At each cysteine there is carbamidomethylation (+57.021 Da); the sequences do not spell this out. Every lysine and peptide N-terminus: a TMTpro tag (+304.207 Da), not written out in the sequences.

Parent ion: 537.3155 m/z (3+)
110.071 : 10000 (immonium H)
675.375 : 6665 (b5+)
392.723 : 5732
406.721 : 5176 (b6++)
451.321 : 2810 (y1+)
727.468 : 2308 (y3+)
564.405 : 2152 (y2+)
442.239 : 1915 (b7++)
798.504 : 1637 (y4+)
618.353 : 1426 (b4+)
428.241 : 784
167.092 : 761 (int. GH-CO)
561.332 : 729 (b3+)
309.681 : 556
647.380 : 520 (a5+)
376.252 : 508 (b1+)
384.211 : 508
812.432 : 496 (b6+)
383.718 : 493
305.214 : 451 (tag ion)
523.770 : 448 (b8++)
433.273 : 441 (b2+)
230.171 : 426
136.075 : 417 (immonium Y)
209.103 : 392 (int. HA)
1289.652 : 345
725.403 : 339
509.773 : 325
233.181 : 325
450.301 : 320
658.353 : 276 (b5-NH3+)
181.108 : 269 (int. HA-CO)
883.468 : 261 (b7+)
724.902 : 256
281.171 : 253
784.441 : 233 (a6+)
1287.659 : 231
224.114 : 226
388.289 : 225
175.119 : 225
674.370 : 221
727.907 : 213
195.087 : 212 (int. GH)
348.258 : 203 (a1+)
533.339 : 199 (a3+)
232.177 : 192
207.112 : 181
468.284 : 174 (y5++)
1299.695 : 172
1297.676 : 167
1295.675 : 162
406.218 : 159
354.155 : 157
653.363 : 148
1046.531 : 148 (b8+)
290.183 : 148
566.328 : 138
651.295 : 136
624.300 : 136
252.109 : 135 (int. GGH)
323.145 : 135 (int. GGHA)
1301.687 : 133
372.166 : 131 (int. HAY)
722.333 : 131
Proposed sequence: AGQGGHAYLK (very strong)
Mass error: +0.8 ppm
Backbone bonds with an ion: 9 of 9
Source protein: Magnesium transporter NIPA2 (NIPA2, Q8N8Q9)
Position in protein: 46-55
Species: Homo sapiens

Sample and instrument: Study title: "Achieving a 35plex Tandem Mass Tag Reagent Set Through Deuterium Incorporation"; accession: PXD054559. The sample originates from Homo sapiens. Conditions of this sample: material: cells. Enzyme: trypsin. Which fragmentation method? HCD.